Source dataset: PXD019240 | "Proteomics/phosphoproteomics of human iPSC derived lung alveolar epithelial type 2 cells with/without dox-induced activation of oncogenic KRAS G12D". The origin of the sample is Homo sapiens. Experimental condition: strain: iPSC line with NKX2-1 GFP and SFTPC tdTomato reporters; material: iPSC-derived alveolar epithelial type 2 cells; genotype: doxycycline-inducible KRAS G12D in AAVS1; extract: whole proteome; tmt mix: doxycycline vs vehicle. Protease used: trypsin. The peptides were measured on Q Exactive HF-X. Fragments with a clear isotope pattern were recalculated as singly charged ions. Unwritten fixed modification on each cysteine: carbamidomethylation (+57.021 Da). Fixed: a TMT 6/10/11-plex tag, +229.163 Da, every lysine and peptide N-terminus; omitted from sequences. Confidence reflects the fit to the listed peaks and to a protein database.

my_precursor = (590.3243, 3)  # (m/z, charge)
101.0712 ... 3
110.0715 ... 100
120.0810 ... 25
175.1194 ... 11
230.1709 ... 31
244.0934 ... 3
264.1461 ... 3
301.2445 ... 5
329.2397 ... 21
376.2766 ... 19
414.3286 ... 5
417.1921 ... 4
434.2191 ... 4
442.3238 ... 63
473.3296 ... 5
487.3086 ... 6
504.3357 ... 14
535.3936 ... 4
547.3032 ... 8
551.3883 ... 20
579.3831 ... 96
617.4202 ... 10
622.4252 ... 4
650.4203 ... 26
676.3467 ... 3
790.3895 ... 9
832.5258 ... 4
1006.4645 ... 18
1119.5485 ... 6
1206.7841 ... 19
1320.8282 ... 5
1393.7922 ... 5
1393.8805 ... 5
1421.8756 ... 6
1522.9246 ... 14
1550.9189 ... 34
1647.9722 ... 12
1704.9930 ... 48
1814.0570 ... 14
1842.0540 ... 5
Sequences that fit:
* VIHALSENELCVR: almost certain, 99%
Formula: C73[13C]4H130N21[15N]O23S | Monoisotopic mass: 1767.9504 Da | Error: +0.4 ppm | Backbone bonds with an ion: 10 of 12 | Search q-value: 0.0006 | Species: Homo sapiens | Observed mass: 1767.951 Da
Peak labels: 175.1194 [y(1)], 434.2191 [y(3)], 547.3032 [y(4)], 676.3467 [y(5)], 790.3895 [y(6)], 1006.4645 [y(8)], 1119.5485 [y(9)], 329.2397 [b(1)], 442.3238 [b(2)], 579.3831 [b(3)], 650.4203 [b(4)], 417.1921 [y(3)-NH3], 832.5258 [b(6)-H2O], 301.2445 [a(1)], 414.3286 [a(2)], 551.3883 [a(3)], 622.4252 [a(4)], 244.0934 [int(EN)], 110.0715 [imm(H)], 230.1709 [intact tag]